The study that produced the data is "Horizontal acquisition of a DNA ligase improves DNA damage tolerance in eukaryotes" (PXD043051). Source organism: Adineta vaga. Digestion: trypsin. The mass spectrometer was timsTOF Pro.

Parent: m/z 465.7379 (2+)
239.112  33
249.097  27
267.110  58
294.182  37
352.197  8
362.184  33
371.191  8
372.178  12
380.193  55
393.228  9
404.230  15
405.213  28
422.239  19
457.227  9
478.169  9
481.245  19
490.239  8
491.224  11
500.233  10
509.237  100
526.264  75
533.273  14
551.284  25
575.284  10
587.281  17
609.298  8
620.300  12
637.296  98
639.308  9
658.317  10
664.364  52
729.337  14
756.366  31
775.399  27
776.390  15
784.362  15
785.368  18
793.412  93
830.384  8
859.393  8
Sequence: HEIEQFK - 0.99
PTMs: none | Elemental formula: C42H63N11O13 | Theoretical neutral mass: 929.4607 Da | Precursor error: +0.6 ppm | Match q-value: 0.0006 | Order not fixed by the main ion series: none
Annotation:
239.112,a2
249.097,b2-H2O
267.110,b2
294.182,y2
352.197,a3
362.184,b3-H2O
371.191,int. IEQ
372.178,int. EIE
380.193,b3
404.230,y3-H2O
405.213,y3-NH3
422.239,y3
457.227,precursor-NH3^2
481.245,a4
491.224,b4-H2O
500.233,int. EIEQ
509.237,b4
533.273,y4-H2O
551.284,y4
609.298,a5
637.296,b5
664.364,y5
756.366,a6
775.399,y6-H2O
776.390,y6-NH3
784.362,b6
793.412,y6